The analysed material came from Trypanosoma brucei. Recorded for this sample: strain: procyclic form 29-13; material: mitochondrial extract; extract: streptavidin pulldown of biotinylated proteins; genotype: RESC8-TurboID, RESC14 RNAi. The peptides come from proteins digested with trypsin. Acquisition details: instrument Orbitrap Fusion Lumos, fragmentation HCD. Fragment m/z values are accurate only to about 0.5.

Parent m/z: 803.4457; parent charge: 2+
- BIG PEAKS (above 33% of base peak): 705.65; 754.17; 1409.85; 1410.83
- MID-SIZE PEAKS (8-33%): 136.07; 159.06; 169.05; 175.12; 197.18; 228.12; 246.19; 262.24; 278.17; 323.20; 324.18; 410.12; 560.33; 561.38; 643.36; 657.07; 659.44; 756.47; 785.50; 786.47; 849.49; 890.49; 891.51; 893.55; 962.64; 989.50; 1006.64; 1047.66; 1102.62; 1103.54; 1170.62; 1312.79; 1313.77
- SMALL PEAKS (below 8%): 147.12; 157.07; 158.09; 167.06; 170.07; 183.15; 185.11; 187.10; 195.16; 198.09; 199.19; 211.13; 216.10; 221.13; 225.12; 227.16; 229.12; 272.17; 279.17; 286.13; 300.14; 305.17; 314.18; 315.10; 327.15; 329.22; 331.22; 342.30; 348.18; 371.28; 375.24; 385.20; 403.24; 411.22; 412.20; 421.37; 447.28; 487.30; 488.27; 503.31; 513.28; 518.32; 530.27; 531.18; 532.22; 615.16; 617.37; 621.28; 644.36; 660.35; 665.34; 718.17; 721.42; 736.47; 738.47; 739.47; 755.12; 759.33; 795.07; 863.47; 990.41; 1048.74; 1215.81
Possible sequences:
1. VPPPLLVSC[+57.0215]GVSQPR	0.99
Chemical formula: C71H120N20O20S | Calculated monoisotopic mass: 1604.8708 Da | Intensity explained: 50% | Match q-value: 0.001 | From protein: REH2 DRSM domain-containing protein (Tb03.26J7.370, Q580M1) | Organism: Trypanosoma brucei
Peak annotations: 175.12 [y1]; 272.17 [y2]; 487.30 [y4]; 643.36 [y6]; 890.49 [y8]; 989.50 [y9]; 1102.62 [y10]; 1215.81 [y11]; 1312.79 [y12]; 657.07 [y12 2+]; 1409.85 [y13]; 705.65 [y13 2+]; 754.17 [y14 2+]; 197.18 [b2]; 617.37 [b6]; 157.07 [y1-H2O]; 158.09 [y1-NH3]; 785.50 [b8-H2O]; 169.05 [a2]; 644.36 [y6 13C]; 891.51 [y8 13C]; 990.41 [y9 13C]; 1103.54 [y10 13C]; 1313.77 [y12 13C]; 1410.83 [y13 13C]